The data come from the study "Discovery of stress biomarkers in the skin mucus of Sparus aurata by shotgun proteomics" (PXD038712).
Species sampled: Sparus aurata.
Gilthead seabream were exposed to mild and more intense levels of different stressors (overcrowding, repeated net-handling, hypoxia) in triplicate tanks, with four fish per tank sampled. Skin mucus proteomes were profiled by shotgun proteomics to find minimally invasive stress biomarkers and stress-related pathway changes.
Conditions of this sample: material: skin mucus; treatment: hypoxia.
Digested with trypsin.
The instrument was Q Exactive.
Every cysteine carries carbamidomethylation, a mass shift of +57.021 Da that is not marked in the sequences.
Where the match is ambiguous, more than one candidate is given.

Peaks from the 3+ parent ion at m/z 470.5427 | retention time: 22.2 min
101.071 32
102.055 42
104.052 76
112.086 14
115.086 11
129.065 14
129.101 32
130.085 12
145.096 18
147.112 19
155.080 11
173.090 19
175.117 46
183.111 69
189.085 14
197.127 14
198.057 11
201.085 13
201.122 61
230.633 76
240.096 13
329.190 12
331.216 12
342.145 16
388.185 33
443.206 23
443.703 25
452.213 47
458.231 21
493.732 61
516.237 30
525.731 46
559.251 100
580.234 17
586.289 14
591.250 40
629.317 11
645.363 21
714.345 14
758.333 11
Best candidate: EVMM(ox)QAEDERR (confidence 99%)
Modifications: oxidation on M4 | Monoisotopic mass: 1408.6075 Da | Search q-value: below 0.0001 | Observed mass: 1408.606 Da | Stretches of unproven order: E1-V2, A6-D8
Assigned peaks:
ion	m/z
Imm-Q	101.07
a1+	102.06
Imm-M	104.05
Imm-R-NH3	112.09
int(AE-CO)	173.09
y1+	175.12
int(AE)	201.09
a2+	201.12
y3++	230.63
y2+	331.22
b3-H2O+	342.15
y6++	388.19
y7-H2O++	443.21
y7-NH3++	443.70
y7++	452.21
y8-CH4SO++	493.73
y8++	525.73
y9-CH4SO++	559.25
y9++	591.25
y6-NH3+	758.33
Looks chimeric with: RATEQQLEEM(ox)R [z=3] - b3+ 329.19, b4+ 458.23, y4+ 580.23, b5+ 586.29, b6+ 714.35